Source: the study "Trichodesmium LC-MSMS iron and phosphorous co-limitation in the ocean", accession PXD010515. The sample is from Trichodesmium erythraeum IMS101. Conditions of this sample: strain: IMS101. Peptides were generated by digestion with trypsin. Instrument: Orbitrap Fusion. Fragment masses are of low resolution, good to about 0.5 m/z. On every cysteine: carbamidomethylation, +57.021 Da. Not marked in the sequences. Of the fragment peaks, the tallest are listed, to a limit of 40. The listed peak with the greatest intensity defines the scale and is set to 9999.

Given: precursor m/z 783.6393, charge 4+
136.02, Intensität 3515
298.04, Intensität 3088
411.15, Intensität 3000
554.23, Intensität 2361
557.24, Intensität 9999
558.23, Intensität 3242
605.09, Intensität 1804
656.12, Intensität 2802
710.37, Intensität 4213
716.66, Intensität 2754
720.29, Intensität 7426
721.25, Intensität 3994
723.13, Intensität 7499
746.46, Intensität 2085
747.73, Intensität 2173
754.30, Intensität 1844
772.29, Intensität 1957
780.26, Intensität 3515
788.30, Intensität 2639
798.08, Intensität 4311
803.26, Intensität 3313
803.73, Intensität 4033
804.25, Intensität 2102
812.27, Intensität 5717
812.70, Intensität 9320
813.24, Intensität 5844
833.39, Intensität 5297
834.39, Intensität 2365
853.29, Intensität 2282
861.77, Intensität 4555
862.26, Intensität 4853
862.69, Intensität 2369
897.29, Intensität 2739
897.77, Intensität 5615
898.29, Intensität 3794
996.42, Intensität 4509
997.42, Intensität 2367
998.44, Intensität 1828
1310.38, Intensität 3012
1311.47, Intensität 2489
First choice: ELYGHQEGSHATPSEVALTQYIYPEAIK (very likely)
Modified residues: none | Chemical formula: C141H211N35O46 | Theoretical neutral mass: 3130.5247 Da | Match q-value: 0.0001 | Source protein: Creatininase (Tery_2901, Q110K5) | Protein positions: 158-185 | Protein's organism: Trichodesmium erythraeum | Residues whose order the peaks leave open: E1-A11, P13-S14, L18-Q20, P24-K28
Peaks accounted for:
136.02, Intensität 3515 (Y immonium)
298.04, Intensität 3088 (none)
411.15, Intensität 3000 (none)
554.23, Intensität 2361 (none)
557.24, Intensität 9999 (y5)
558.23, Intensität 3242 (y5 M+1)
605.09, Intensität 1804 (b11++)
656.12, Intensität 2802 (b12++)
710.37, Intensität 4213 (none)
716.66, Intensität 2754 (none)
720.29, Intensität 7426 (y6)
721.25, Intensität 3994 (y6 M+1)
723.13, Intensität 7499 (none)
746.46, Intensität 2085 (none)
747.73, Intensität 2173 (b14++)
754.30, Intensität 1844 (none)
772.29, Intensität 1957 (none)
780.26, Intensität 3515 (none)
788.30, Intensität 2639 (none)
798.08, Intensität 4311 (none)
803.26, Intensität 3313 (b15-H2O++)
803.73, Intensität 4033 (none)
804.25, Intensität 2102 (none)
812.27, Intensität 5717 (none)
812.70, Intensität 9320 (b15++)
813.24, Intensität 5844 (none)
833.39, Intensität 5297 (y7)
834.39, Intensität 2365 (y7 M+1)
853.29, Intensität 2282 (none)
861.77, Intensität 4555 (none)
862.26, Intensität 4853 (b16++)
862.69, Intensität 2369 (none)
897.29, Intensität 2739 (none)
897.77, Intensität 5615 (b17++)
898.29, Intensität 3794 (none)
996.42, Intensität 4509 (y8)
997.42, Intensität 2367 (none)
998.44, Intensität 1828 (none)
1310.38, Intensität 3012 (b12)
1311.47, Intensität 2489 (b12 M+1)